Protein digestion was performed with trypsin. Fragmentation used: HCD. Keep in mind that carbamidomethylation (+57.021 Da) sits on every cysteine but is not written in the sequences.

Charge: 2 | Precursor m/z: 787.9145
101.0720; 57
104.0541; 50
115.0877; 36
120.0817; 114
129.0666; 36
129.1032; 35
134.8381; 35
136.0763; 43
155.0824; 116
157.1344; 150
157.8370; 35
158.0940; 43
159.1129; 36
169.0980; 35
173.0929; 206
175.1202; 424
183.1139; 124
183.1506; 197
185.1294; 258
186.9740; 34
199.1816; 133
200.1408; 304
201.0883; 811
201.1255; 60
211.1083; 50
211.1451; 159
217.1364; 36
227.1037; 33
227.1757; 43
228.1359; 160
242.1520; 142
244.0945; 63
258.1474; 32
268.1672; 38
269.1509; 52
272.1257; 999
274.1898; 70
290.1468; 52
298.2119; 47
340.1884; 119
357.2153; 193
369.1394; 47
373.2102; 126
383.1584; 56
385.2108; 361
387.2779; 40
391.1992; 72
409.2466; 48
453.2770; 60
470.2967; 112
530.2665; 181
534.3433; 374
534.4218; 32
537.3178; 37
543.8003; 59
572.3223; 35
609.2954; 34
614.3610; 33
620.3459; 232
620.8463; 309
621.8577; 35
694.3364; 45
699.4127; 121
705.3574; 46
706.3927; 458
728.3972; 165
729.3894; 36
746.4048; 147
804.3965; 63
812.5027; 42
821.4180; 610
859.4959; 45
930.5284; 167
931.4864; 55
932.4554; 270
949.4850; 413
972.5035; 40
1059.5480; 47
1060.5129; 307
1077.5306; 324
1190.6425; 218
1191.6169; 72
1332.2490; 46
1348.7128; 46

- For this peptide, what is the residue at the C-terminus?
  Arginine, written R.

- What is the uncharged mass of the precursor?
  From (m/z − 1.00728) × 2 we get 1573.814 Da.

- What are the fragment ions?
  y1 175.1202; y2 274.1898; y3 387.2779; y4 534.3433; y6 706.3927; y7 821.4180; y8 949.4850; y9 1077.5306; b2 201.0883; b3 272.1257; b4 385.2108; y1-17 158.0940; y7-17 804.3965; y8-17 932.4554; y9-17 1060.5129; y9-18(2+) 530.2665; a2 173.0929; a4 357.2153; int AL-28 157.1344; int AL 185.1294; int LL-28 199.1816; int LL 227.1757; int LQ 242.1520; int QN(deam) 244.0945; int ALL 298.2119; immonium Q 101.0720; immonium F 120.0817

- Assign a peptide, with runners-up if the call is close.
  AEALLQQN(deam)GDFLVR, probability 0.99

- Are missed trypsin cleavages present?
  None present.

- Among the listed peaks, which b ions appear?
  b2, b3 and b4.

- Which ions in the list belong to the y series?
  y1, y2, y3, y4, y6, y7, y8 and y9.

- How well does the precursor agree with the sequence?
  Calculated m/z: 787.9123; error: +2.8 ppm.